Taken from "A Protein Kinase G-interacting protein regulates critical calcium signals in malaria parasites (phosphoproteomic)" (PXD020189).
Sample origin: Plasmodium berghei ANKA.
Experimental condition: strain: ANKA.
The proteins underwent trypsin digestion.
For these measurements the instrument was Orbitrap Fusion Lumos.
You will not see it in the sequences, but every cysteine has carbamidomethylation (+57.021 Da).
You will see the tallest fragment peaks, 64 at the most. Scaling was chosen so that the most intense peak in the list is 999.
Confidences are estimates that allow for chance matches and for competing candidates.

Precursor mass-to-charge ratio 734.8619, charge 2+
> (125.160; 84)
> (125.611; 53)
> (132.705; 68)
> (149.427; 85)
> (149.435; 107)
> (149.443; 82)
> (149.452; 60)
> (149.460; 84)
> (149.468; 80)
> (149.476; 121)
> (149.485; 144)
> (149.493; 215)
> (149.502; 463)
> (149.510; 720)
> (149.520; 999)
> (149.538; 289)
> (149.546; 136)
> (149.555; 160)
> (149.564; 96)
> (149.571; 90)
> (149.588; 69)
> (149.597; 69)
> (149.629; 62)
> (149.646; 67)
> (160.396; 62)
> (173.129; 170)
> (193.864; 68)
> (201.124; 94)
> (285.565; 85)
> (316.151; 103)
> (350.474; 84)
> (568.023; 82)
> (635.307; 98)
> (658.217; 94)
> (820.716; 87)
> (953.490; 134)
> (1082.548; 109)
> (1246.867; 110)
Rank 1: SLDAEGEIKESYK, 0.90
Modifications: none
Error: -0.0 ppm
Explained intensity: 11%
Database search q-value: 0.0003
Species: Plasmodium berghei
Neutral mass: 1467.709 Da
Marked peaks:
| m/z | ion |
|---|---|
| 953.490 | y8 |
| 1082.548 | y9 |
| 201.124 | b2 |
| 316.151 | b3 |
| 173.129 | a2 |